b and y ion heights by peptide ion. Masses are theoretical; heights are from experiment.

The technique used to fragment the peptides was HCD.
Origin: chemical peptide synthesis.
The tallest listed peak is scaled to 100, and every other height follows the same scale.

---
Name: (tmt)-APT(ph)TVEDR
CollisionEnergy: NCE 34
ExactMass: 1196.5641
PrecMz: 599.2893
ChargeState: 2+
productMz: [175.119,290.146,301.207,398.260,419.188,518.257,579.274,619.305,779.390,897.371,908.433,1023.460]
intensity: [100,73,82,3,13,8,3,41,4,7,8,6]
annotation: ["y1","y2","b1","b2","y3","y4","b3","y5","b5","y7","b6","b7"]

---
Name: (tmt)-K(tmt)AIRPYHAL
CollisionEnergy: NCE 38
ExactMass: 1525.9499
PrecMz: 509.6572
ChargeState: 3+
productMz: [132.102,203.139,294.218,329.736,340.198,386.278,464.329,512.855,594.387,600.314,662.916,698.435,940.536]
intensity: [41,44,19,19,28,19,16,9,72,9,100,9,19]
annotation: ["y1","y2","b1(2+)","b2(2+)","y3","b3(2+)","b4(2+)","b5(2+)","b6(2+)","y5","b7(2+)","b8(2+)","y8"]

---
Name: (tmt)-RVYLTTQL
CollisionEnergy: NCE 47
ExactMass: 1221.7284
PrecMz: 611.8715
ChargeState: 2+
productMz: [132.102,260.160,381.247,386.271,431.771,482.295,485.340,648.403,761.487,862.535]
intensity: [62,7,28,100,22,10,24,55,27,12]
annotation: ["y1","y2","b4(2+)","b1","b5(2+)","b6(2+)","b2","b3","b4","b5"]

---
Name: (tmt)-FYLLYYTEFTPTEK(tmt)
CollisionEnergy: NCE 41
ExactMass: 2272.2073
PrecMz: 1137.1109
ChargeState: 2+
productMz: [376.276,377.239,505.318,540.302,606.366,653.386,703.419,766.470,804.466,929.533,951.535,1092.597,1181.625,1193.644,1322.687,1344.688]
intensity: [37,71,15,100,7,94,65,58,12,18,7,4,3,3,2,2]
annotation: ["y1","b1","y2","b2","y3","b3","y4","b4","y5","b5","y6","b6","y8","b7","b8","y9"]

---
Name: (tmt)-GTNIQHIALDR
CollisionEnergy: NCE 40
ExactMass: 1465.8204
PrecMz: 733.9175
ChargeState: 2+
productMz: [175.119,287.192,290.146,388.239,403.230,440.746,474.267,497.288,502.282,532.806,615.366,724.410,743.425,852.469,880.484,965.553,1064.605,1079.596]
intensity: [99,15,11,11,6,55,25,11,67,8,37,14,100,19,22,5,4,4]
annotation: ["y1","b1","y2","b2","y3","b6(2+)","y4","b7(2+)","b3","b8(2+)","b4","y6","b5","y7","b6","y8","b8","y9"]

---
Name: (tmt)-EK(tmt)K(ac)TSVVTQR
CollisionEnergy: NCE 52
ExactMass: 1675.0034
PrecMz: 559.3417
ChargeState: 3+
productMz: [175.119,303.178,358.739,359.213,404.225,443.792,494.316,503.294,537.832,587.366,602.362,659.406,689.394,716.471,790.442,960.547,987.624,1074.656]
intensity: [100,15,10,26,14,26,36,11,42,12,10,4,10,3,10,5,4,3]
annotation: ["y1","y2","b2(2+)","b1","y3","b3(2+)","b4(2+)","y4","b5(2+)","b6(2+)","y5","y9(2+)","y6","b2","y7","y8","b4","b5"]

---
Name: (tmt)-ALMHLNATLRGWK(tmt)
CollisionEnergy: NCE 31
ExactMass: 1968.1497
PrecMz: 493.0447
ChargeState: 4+
productMz: [301.207,341.699,376.276,398.241,414.291,444.784,450.934,455.263,475.616,490.781,495.308,519.296,530.827,541.305,545.332,562.355,587.848,619.377,644.390,682.391,712.920]
intensity: [2,28,5,5,17,2,1,7,7,4,8,1,20,1,67,2,100,7,67,16,8]
annotation: ["b1","b4(2+)","y1","b5(2+)","b2","y5(2+)","b10(3+)","b6(2+)","y10(3+)","b7(2+)","y6(2+)","y11(3+)","y7(2+)","b8(2+)","b3","y2","y8(2+)","y3","y9(2+)","b4","y10(2+)"]

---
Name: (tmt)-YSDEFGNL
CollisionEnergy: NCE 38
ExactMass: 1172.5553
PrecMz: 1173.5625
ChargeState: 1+
productMz: [393.234,480.266,595.292,724.335,871.404,928.425,1042.468]
intensity: [34,15,100,40,10,8,4]
annotation: ["b1","b2","b3","b4","b5","b6","b7"]

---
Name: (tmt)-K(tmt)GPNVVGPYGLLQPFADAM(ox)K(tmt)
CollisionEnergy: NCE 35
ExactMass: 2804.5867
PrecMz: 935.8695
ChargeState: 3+
productMz: [322.728,376.276,428.276,477.810,512.770,523.311,527.345,555.855,587.428,594.348,604.382,644.450,685.913,709.375,714.424,770.966,780.412,827.508,855.545,891.538,954.614,1024.533,1053.682,1110.703,1152.592,1265.676,1370.820,1427.841,1435.782,1540.925,1654.009,1782.068]
intensity: [1,20,25,37,8,6,49,56,14,16,5,5,30,9,100,52,10,21,16,12,28,41,33,24,5,4,4,7,1,7,6,4]
annotation: ["b2(2+)","y1","b4(2+)","b5(2+)","y7(2+)","y2","b6(2+)","b7(2+)","b1","y3","b8(2+)","b2","b9(2+)","y4","b10(2+)","b11(2+)","y5","b12(2+)","b4","b13(2+)","b5","y7","b6","b7","y8","y9","b9","b10","y11","b11","b12","b13"]

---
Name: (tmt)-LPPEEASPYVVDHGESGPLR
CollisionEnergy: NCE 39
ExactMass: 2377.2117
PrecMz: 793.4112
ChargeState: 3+
productMz: [175.119,343.254,385.256,426.720,440.307,442.277,484.233,529.309,658.352,666.402,713.360,715.373,795.445,852.432,866.482,953.514,967.459,1018.490,1066.528,1165.596,1213.630,1328.659,1425.712]
intensity: [26,89,4,18,14,9,8,34,12,43,12,57,34,100,23,45,42,11,38,18,11,9,22]
annotation: ["y1","b1","y3","y8(2+)","b2","y4","y9(2+)","y5","y6","b4","y13(2+)","y7","b5","y8","b6","b7","y9","y19(2+)","y10","y11","b9","y12","y13"]

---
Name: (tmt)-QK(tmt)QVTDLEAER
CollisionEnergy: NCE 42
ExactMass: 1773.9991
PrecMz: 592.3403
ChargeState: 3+
productMz: [175.119,375.199,422.276,471.810,504.241,522.334,579.848,617.325,636.390,700.911,709.396,732.352,736.430,800.951,833.400,932.468,1060.527]
intensity: [50,29,34,8,6,5,100,61,14,25,11,10,5,12,20,10,7]
annotation: ["y1","y3","b3(2+)","b4(2+)","y4","b5(2+)","b6(2+)","y5","b7(2+)","b8(2+)","y10(2+)","y6","b9(2+)","b10(2+)","y7","y8","y9"]

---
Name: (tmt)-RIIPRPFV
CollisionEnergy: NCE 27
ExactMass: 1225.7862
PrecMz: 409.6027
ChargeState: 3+
productMz: [118.086,193.639,250.181,265.155,306.723,308.184,355.250,362.207,386.271,433.300,518.309,555.361,615.361,728.445,841.529]
intensity: [28,56,14,6,44,14,3,19,6,33,6,3,100,11,11]
annotation: ["y1","b1(2+)","b2(2+)","y2","b3(2+)","y5(2+)","b4(2+)","y3","b1","b5(2+)","y4","b7(2+)","y5","y6","y7"]

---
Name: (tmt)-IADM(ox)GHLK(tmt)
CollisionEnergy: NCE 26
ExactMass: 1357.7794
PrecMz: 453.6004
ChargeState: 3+
productMz: [313.713,342.224,343.254,376.276,414.291,415.741,435.721,489.360,492.263,508.773,529.318,626.419,676.354,683.440,733.375]
intensity: [37,10,3,74,2,54,69,100,15,5,70,5,5,4,18]
annotation: ["y3(2+)","y4(2+)","b1","y1","b2","y5(2+)","b6(2+)","y2","b7(2+)","y7(2+)","b3","y3","b4","y4","b5"]